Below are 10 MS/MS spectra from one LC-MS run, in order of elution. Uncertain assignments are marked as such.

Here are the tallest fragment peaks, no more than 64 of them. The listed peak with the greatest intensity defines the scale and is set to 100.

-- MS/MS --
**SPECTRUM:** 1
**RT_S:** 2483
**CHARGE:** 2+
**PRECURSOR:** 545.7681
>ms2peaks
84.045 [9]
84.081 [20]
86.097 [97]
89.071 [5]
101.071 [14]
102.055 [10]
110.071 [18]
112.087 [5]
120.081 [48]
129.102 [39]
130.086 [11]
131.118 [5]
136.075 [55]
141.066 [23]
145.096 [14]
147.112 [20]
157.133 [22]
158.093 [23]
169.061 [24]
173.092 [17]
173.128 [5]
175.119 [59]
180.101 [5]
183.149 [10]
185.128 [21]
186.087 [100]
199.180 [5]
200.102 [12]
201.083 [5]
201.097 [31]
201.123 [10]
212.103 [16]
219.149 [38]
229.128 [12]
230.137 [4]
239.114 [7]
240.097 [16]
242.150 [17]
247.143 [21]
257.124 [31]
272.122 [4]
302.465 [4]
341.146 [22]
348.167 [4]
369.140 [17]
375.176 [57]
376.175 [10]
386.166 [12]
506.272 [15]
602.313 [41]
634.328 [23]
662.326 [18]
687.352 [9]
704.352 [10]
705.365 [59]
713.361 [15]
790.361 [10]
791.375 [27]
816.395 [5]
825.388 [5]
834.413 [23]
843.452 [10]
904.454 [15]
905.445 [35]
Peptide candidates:
1. ANAEAQLW(diox)R (prob. 90%)
Mods: dioxidation on W8
Precursor error: +1.2 ppm
Cleavages seen: 6 of 8
Order not shown by the fragments: A1-N2, L7-W8
Peaks accounted for:
186.087 b2
86.097 imm. L/I
175.119 y1
705.365 y5
375.176 y2-H2O
905.445 y7
257.124 b3
169.061 b2-NH3
834.413 y6
634.328 y4
158.093 a2
369.140 b4-NH3
242.150 int(QL)
240.097 b3-NH3
506.272 y3
101.071 imm. Q
386.166 b4
200.102 int(AQ)
229.128 a3
102.055 imm. E
84.045 imm. E-H2O
239.114 b3-H2O
816.395 y6-H2O
112.087 imm. R-NH3
272.122 int(AEA)

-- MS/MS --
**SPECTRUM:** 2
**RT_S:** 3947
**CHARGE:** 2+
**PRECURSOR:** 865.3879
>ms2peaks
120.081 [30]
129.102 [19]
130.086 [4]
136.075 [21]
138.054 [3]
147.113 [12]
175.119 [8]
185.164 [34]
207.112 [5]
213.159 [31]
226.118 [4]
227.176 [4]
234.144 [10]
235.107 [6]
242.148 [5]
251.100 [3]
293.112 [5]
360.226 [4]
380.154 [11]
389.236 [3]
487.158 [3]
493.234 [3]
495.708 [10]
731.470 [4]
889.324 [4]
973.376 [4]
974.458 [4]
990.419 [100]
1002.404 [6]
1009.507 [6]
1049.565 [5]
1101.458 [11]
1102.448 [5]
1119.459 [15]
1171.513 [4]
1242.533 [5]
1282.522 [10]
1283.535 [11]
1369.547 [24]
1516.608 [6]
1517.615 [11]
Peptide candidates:
1. VLFSYEPC(cam)NDDELK isolated at M+1 (prob. 90%)
Mods: carbamidomethylation on C8
Cleavages seen: 7 of 13
Order not shown by the fragments: V1-L2, P7-D11, E12-L13
Peaks accounted for:
990.419 y8
185.164 a2
213.159 b2
120.081 imm. F
1369.547 y11
136.075 imm. Y
129.102 y1-H2O
1119.459 y9
147.113 y1
1517.615 y12 13C
1101.458 y9-H2O
1283.535 y10 13C
495.708 y8²⁺
1282.522 y10
1516.608 y12
235.107 int(FS)
1102.448 y9-NH3
207.112 int(FS-CO)
293.112 int(YE)
360.226 b3
130.086 y1-NH3
973.376 y8-NH3
487.158 int(PC(cam)ND)
389.236 y3
251.100 int(SY)

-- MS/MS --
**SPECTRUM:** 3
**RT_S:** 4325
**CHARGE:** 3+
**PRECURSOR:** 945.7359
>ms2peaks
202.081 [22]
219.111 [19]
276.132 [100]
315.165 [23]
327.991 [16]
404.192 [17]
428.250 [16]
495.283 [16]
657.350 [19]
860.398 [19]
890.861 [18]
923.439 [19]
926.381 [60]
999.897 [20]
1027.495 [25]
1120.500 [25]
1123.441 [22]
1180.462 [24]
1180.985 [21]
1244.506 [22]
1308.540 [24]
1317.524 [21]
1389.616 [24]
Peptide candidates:
1. AFGAGADFVM(ox)AGGMFAGHDEC(cam)GGDTIEK isolated at M+1 (prob. 85%)
2. other (prob. 15%)
Mods: oxidation on M10 and carbamidomethylation on C21
Cleavages seen: 10 of 27
Order not shown by the fragments: A1-F2, D7-V9, G12-A16, G17-H18, D19-K28
Peaks accounted for:
276.132 b3
926.381 y18²⁺
1180.462 y22²⁺
1308.540 y26²⁺
1123.441 y10
1244.506 y24²⁺
1317.524 y12
999.897 y19²⁺
219.111 b2
890.861 y17²⁺
404.192 b5

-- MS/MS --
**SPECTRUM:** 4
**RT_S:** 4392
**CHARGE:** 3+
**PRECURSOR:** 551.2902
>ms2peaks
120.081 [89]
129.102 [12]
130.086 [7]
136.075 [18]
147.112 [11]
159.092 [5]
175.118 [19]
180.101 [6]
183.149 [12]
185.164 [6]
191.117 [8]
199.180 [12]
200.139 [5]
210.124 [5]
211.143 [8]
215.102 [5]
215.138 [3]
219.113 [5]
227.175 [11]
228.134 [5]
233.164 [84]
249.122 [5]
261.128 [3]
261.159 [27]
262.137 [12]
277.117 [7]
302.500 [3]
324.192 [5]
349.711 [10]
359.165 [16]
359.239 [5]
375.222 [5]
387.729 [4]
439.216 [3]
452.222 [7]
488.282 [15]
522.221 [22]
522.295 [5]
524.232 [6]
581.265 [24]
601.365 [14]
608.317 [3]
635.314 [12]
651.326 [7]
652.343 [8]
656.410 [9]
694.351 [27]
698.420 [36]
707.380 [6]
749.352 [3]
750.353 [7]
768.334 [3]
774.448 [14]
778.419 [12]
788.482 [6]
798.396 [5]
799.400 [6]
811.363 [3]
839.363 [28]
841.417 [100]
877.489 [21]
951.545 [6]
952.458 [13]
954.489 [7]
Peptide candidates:
1. AGFRDYELPLELAR isolated at M+2 (prob. 75%)
2. other (prob. 25%)
Peaks accounted for:
120.081 imm. F
698.420 y6
839.363 b7
694.351 b12-NH3²⁺
175.118 y1
136.075 imm. Y
488.282 y4
601.365 y5
952.458 b8
349.711 y6²⁺
359.239 y3

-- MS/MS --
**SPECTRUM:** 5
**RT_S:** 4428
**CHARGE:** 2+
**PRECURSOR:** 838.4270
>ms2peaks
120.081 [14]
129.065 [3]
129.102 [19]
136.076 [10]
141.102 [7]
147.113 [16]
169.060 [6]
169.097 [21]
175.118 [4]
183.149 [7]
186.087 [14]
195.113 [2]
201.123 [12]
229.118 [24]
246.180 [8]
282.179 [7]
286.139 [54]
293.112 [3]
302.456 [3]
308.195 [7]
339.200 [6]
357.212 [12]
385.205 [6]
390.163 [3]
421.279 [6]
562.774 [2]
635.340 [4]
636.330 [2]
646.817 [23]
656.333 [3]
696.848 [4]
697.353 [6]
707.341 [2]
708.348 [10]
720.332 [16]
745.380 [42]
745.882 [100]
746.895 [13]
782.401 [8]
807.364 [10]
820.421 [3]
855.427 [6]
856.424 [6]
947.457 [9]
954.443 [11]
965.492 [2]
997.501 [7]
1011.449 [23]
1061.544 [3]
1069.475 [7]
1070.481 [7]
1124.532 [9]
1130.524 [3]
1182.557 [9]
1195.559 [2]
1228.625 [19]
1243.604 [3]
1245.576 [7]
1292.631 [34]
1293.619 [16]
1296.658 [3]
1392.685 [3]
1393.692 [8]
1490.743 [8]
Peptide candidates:
1. GQPPIIDGDFPYEVK isolated at M+1 (prob. 99%)
Mods: none
Cleavages seen: 9 of 14
Order not shown by the fragments: G1-Q2, P4-I5, G8-D9, P11-E13
Peaks accounted for:
745.882 y13²⁺ 13C
286.139 int(IDG)
745.380 y13²⁺
129.102 y1-H2O
147.113 y1
186.087 b2
120.081 imm. F
357.212 y3-H2O
954.443 y8
136.076 imm. Y
1182.557 y10
1393.692 y12 13C
246.180 y2
782.401 y6
1070.481 y9 13C
1069.475 y9
308.195 int(PPI)
697.353 y12²⁺ 13C
169.060 b2-NH3
421.279 int(PPII)
696.848 y12²⁺
635.340 y5
390.163 int(PYE)
1392.685 y12

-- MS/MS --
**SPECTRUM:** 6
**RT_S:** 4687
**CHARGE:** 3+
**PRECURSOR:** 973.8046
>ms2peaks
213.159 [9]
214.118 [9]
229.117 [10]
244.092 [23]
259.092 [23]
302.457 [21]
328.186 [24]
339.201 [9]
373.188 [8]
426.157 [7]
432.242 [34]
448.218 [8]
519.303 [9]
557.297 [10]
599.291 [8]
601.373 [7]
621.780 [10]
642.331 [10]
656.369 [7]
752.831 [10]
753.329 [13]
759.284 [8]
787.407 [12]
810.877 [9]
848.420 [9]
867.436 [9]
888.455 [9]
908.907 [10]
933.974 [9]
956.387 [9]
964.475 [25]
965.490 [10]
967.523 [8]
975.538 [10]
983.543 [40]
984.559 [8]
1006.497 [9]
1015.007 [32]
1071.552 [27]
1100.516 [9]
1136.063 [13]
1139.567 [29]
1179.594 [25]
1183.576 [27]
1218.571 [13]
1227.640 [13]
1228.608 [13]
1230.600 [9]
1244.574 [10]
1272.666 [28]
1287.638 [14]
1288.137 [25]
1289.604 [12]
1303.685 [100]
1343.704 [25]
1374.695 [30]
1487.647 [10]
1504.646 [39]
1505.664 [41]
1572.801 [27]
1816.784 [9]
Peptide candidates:
1. DAGTDTSEITYVNAHATSTPLGDAIELR isolated at M+1 (prob. 90%)
Mods: none
Cleavages seen: 11 of 27
Order not shown by the fragments: D1-G3, D5-T6, Y11-H15, T17-T19, P20-D23, A24-R28
Peaks accounted for:
983.543 y9
1015.007 y19²⁺
1272.666 y12
1071.552 y20²⁺
964.475 y18²⁺
1343.704 y13
1179.594 y22²⁺
1288.137 y24²⁺ 13C
244.092 b3
1287.638 y24²⁺
1136.063 y21²⁺
908.907 b18-H2O²⁺
1006.497 y19-NH3²⁺
1816.784 b18-H2O
759.284 b8-H2O
448.218 int(YVNA)
601.373 y5

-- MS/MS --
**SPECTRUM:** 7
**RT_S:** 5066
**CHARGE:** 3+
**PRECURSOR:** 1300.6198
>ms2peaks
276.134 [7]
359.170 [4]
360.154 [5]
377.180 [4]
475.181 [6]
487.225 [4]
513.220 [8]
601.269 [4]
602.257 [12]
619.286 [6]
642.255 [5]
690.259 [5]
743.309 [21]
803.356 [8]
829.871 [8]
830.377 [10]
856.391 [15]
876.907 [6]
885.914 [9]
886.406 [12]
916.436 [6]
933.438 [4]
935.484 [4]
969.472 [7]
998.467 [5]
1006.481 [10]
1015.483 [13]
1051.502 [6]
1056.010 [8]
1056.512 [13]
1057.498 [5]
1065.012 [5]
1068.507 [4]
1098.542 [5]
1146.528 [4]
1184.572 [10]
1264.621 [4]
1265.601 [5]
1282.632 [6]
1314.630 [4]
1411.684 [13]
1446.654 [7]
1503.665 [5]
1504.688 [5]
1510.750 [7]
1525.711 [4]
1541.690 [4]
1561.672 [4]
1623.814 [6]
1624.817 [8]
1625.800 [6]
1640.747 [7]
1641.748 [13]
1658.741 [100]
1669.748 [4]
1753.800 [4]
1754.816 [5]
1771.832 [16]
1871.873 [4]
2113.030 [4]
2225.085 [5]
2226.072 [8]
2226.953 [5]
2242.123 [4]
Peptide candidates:
1. QFTQNPVDTIHGGYQTIEVIPDFDSQIITEGNWH (prob. 90%)
Mods: none
Precursor error: -1.6 ppm
Cleavages seen: 15 of 33
Cleavage: one end was not made by the enzyme
Order not shown by the fragments: Q1-F2, Q4-N5, P6-T16, I17-E18, F23-D24, S25-Q26, G31-H34
Peaks accounted for:
1658.741 y14
743.309 y6
1771.832 y15
856.391 y7
1015.483 b18²⁺
1641.748 y14-NH3
1056.512 b19-NH3²⁺
886.406 y15²⁺
602.257 b5-NH3
830.377 y14²⁺ 13C
1184.572 y10
1006.481 b18-H2O²⁺
885.914 b16-NH3²⁺
513.220 y4
2226.072 b20-NH3 13C
1056.010 b19-H2O²⁺
829.871 y14²⁺
1446.654 y12
969.472 y8
1640.747 y14-H2O
276.134 b2
475.181 int(PDFD)
619.286 b5
1065.012 b19²⁺
1754.816 y15-NH3
2225.085 b20-NH3
360.154 b3-NH3
642.255 y5
1098.542 y19-H2O²⁺
2113.030 y18
377.180 b3
601.269 b5-H2O
1753.800 y15-H2O
2242.123 b20
1561.672 y13
1669.748 b15-NH3
1541.690 b14-NH3
359.170 b3-H2O
487.225 b4-H2O

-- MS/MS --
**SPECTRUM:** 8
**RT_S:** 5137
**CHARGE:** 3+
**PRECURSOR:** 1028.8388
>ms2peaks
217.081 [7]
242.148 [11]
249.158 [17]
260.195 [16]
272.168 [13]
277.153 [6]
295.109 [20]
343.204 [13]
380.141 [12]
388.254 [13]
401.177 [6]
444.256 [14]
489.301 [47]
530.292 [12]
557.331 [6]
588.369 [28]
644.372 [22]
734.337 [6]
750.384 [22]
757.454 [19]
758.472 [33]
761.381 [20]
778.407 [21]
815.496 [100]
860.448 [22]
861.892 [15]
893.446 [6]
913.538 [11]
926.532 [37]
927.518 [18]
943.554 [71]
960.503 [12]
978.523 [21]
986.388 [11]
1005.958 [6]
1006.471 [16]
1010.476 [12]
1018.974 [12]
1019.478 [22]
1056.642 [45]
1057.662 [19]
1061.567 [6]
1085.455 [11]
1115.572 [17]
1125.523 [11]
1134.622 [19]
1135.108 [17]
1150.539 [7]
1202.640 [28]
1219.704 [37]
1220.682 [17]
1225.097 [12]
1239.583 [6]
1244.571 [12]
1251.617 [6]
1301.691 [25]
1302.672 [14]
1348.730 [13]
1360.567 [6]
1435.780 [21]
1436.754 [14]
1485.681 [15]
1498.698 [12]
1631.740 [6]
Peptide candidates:
1. VLGPYTFSIGDTSM(ox)YSEYIQGGIVTQIK isolated at M+1 (prob. 90%)
Mods: oxidation on M14
Cleavages seen: 16 of 27
Order not shown by the fragments: V1-Y5, T6-F7, S8-I9, G10-T12, S13-M14, G22-I23, I27-K28
Peaks accounted for:
815.496 y8
943.554 y9
489.301 y4
1056.642 y10
1219.704 y11
926.532 y9-NH3
758.472 y7
588.369 y5
978.523 b9
1435.780 y13
778.407 b7
249.158 int(YI-CO)
260.195 y2
1485.681 b14
388.254 y3
1348.730 y12
960.503 b9-H2O
530.292 b5
380.141 int(YSE)
242.148 int(IQ)
217.081 int(DT)
1251.617 b12
277.153 int(YI)

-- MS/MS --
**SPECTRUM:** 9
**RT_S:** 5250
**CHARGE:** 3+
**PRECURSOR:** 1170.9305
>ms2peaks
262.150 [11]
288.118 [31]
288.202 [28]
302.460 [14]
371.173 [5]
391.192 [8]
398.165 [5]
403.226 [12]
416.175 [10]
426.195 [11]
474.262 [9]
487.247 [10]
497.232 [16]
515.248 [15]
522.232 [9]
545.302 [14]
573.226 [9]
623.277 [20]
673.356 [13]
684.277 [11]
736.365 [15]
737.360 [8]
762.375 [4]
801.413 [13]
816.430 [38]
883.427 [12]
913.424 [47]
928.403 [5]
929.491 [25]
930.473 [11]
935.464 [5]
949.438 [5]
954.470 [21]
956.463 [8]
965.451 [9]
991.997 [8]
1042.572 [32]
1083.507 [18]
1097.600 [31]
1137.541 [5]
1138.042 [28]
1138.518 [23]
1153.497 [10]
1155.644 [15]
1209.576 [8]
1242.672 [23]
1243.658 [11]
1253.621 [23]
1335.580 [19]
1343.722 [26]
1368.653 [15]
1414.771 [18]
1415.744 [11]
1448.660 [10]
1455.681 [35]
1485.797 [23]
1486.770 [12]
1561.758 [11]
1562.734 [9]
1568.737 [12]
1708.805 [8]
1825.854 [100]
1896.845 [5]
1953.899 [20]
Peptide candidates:
1. TNIKDMIPALPDEN(deam)IDMLAATSILQQQAADIR (prob. 45%)
2. TNIKDMIPALPDENIDMLAATSILQQQAADIR isolated at M+1 (prob. 40%)
The 1 Da shift has two readings: isotope or deamidation.
Peaks accounted for, taking the likeliest candidate:
816.430 b7
1042.572 y9
1097.600 b10
288.202 y2
1343.722 y12
929.491 y8
1485.797 y14
1242.672 y11
1414.771 y13
1155.644 y10
545.302 y5
801.413 y7
673.356 y6
403.226 y3
474.262 y4

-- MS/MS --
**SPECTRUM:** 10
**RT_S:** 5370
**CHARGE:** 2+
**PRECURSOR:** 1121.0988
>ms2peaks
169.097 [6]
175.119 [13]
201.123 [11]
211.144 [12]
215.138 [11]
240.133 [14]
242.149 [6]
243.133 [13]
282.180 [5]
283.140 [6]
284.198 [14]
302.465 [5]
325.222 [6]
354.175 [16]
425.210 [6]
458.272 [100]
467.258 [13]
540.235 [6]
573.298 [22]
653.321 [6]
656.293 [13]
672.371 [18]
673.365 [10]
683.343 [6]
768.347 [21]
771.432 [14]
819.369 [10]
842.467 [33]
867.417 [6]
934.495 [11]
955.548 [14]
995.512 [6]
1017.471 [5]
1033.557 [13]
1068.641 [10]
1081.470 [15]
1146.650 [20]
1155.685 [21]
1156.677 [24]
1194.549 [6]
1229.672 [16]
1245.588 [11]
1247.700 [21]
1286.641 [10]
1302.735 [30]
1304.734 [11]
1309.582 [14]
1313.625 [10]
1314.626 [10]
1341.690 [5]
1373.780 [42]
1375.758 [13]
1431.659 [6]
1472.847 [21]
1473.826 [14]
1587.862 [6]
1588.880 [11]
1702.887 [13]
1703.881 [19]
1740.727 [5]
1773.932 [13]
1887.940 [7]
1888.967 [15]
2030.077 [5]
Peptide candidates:
1. IPAANADDVAFSLIAVVDPVSR isolated at M+1 (prob. 99%)
Mods: none
Cleavages seen: 17 of 21
Order not shown by the fragments: I1-P2, A4-N5, P19-S21
Peaks accounted for:
458.272 y4
1373.780 y13
842.467 y8
1302.735 y12
573.298 y5
1155.685 y11
1472.847 y14
768.347 b8
1703.881 y16 13C
672.371 y6
354.175 int(PAAN)
771.432 y7
955.548 y9
240.133 int(PAA)
284.198 int(IAV)
1773.932 y17
1702.887 y16
467.258 b5
175.119 y1
211.144 b2
201.123 int(SL)
1068.641 y10
169.097 int(PA)
1587.862 y15
425.210 int(PAANA)
653.321 b7
867.417 b9
2030.077 y20
282.180 b3

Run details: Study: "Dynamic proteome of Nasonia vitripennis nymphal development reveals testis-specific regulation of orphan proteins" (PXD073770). Sample origin: Nasonia vitripennis. Proteolytic enzyme: trypsin. Note that the instrument was Q Exactive HF.